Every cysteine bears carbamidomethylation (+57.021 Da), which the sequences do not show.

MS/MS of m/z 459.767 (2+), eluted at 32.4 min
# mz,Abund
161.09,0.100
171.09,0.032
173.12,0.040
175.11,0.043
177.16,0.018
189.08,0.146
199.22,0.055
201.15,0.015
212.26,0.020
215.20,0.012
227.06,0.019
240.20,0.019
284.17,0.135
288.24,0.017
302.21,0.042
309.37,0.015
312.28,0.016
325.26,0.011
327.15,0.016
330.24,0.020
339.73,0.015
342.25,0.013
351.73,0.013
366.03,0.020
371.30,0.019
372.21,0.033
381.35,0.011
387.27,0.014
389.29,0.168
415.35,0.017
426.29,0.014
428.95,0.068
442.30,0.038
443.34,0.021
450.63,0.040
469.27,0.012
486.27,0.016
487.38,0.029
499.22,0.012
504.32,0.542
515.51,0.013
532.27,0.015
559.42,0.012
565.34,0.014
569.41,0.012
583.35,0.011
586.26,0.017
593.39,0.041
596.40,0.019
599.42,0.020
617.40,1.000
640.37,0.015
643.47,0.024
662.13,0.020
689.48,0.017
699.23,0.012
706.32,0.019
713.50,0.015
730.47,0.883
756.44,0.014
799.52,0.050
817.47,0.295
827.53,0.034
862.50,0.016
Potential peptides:
1. TSLLDTIR | high
Mods: none
Theoretical neutral mass: 917.5182 Da
Explained intensity: 78%
Bond coverage: 6 of 7
Interpreted peaks: 161.09 a2, 171.09 b2-H2O, 175.11 y1, 189.08 b2, 284.17 b3-H2O, 302.21 b3, 372.21 y3-NH3, 389.29 y3, 487.38 y4-NH3, 504.32 y4, 599.42 y5-H2O, 617.40 y5, 730.47 y6, 799.52 y7-H2O, 817.47 y7

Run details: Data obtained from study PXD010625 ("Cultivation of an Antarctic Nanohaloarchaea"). The sample: run type: fraction series; organism: Candidatus Nanohaloarchaeum antarcticus with Halorubrum lacusprofundi (enrichment co-culture); material: cells (whole cell protein extract); extract: SDS-PAGE gel slice, in-gel trypsin digest; fraction: gel slice 52-95 kDa. Proteins were subjected to digestion with trypsin. What were the spectra measured on? Orbitrap Fusion Lumos. MS2 resolution: low (0.5 m/z tolerance).